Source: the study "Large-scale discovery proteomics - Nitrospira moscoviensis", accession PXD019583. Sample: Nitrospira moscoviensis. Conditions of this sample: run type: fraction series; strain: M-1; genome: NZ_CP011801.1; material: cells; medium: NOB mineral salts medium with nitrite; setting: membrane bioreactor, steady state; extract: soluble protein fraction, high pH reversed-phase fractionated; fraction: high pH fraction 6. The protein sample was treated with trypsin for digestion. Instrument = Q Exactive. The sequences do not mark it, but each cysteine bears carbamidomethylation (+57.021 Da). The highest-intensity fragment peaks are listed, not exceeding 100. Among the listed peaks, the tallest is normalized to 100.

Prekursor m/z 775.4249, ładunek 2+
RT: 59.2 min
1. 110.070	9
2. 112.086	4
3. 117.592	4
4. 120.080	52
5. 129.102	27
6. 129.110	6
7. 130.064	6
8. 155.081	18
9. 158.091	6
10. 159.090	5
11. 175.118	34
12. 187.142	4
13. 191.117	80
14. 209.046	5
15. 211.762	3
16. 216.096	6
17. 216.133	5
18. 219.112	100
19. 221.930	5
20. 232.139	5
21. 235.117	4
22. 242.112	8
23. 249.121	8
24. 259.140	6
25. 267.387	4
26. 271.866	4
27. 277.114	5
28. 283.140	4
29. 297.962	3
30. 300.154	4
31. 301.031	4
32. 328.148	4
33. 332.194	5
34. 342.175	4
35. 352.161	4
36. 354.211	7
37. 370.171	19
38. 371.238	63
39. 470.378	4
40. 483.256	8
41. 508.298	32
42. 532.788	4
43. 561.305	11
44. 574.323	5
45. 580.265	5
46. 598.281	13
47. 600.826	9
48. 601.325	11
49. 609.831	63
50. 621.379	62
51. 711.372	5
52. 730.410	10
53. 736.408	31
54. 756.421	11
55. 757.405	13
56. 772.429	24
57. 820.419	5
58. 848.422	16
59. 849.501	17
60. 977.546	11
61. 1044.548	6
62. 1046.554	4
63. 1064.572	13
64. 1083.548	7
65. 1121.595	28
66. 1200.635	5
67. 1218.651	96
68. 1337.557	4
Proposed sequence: AFLPGSQIDLHPVR
Confidence: 0.99
Chemical formula: C71H112N20O19; Mass error: -3.9 ppm; Cleavages seen: 10 of 13; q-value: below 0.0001; Observed mass: 1548.835 Da; Stretches of unproven order: A1-F2, Q7-I8, P12-V13
Assigned peaks: Imm-H (110.070) | Imm-R-NH3 (112.086) | Imm-F (120.080) | internal PG (155.081) | y1-NH3+ (158.091) | y1+ (175.118) | a2+ (191.117) | internal SQ (216.096) | b2+ (219.112) | internal HP (235.117) | internal PGS (242.112) | b3+ (332.194) | y3-NH3+ (354.211) | internal PGSQ (370.171) | y3+ (371.238) | internal PGSQI (483.256) | y4+ (508.298) | y9++ (532.788) | y10++ (561.305) | internal PGSQID (598.281) | y11-H2O++ (600.826) | y11-H2O++ isotope (601.325) | y11++ (609.831) | y5+ (621.379) | y6+ (736.408) | y8+ (977.546) | y9+ (1064.572) | y10+ (1121.595) | y11-H2O+ (1200.635) | y11+ (1218.651)